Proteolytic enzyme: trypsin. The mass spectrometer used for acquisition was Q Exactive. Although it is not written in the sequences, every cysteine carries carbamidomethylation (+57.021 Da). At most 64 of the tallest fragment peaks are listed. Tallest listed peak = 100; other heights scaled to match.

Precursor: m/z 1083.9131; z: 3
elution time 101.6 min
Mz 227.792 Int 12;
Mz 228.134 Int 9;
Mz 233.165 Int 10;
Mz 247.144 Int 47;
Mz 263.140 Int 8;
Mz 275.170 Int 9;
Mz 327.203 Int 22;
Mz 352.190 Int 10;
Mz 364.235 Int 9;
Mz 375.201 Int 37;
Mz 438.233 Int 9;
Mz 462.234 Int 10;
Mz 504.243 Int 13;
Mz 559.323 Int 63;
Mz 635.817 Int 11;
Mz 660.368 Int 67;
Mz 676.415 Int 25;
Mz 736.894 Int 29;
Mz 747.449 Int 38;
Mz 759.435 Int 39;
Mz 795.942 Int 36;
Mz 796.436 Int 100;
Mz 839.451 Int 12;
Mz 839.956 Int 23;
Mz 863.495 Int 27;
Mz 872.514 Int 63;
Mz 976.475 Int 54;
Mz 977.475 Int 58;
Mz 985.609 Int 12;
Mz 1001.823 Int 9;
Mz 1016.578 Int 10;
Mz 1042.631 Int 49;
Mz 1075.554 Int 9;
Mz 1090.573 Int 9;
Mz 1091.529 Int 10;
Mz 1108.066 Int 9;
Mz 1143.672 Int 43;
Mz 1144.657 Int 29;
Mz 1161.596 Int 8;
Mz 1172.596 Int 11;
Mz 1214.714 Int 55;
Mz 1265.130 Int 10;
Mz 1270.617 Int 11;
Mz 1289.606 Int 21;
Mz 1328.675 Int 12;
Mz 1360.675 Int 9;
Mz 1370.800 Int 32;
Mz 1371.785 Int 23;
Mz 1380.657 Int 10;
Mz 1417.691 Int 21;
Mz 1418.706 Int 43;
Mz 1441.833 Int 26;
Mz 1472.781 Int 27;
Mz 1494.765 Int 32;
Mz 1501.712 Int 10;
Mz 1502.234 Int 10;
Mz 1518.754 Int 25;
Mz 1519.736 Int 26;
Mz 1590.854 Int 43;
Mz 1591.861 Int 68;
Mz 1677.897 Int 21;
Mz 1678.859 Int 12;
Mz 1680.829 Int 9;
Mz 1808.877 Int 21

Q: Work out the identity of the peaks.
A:
559.323 → y5
660.368 → y6
759.435 → y7
872.514 → y8
985.609 → y9
1042.631 → y10
1143.672 → y11
1214.714 → y12
1370.800 → y14
1441.833 → y15
364.235 → b3
676.415 → b6
747.449 → b7
1016.578 → b10
1494.765 → b14
1680.829 → b15
1808.877 → b16
1328.675 → y26-NH3(2+)
228.134 → internal AGV

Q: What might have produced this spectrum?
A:
1) LLHVNVAPATTFDDWQAGVATGILVTPSVTR	high, 99%

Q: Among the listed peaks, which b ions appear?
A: b3, b6, b7, b10, b14, b15 and b16.